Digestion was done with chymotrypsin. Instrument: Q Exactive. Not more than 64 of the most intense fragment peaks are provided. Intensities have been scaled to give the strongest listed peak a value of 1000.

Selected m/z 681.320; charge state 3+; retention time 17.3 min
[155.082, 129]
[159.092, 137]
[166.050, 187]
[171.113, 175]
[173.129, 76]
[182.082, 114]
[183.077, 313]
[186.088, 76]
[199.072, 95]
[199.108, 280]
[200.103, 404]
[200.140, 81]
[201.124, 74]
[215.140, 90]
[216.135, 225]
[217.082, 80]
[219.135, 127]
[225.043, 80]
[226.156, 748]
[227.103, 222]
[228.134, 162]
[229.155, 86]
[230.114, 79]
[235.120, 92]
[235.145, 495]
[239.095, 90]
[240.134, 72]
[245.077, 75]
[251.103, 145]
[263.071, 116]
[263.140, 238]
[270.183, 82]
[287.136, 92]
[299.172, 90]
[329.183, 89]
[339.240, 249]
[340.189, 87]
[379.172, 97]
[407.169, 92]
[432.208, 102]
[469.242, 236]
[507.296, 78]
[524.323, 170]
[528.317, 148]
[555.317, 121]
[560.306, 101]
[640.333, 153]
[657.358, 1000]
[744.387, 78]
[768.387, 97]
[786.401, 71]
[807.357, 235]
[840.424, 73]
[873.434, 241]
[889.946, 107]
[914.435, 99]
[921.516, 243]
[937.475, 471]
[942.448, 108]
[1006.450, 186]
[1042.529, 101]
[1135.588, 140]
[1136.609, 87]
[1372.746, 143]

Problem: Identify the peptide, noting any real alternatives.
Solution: AQSKISEM[Oxidation]DYSEPKIGQD
Match confidence: confident
Other candidates: none

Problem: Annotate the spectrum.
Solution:
- y4, 432.21
- y5, 560.31
- y6, 657.36
- y6++, 329.18
- y7, 786.40
- y8, 873.43
- b2, 200.10
- b3, 287.14
- b5, 528.32
- b7, 744.39
- b9, 1006.45
- y2-NH3, 245.08
- y6-NH3, 640.33
- y7-H2O, 768.39
- b2-NH3, 183.08
- b6-H2O++, 299.17
- internal-PKI, 339.24
- internal-PKIGQ, 524.32

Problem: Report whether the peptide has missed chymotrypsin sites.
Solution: n = 1; after Y10.

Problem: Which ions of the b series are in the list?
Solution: b2, b3, b5, b7 and b9.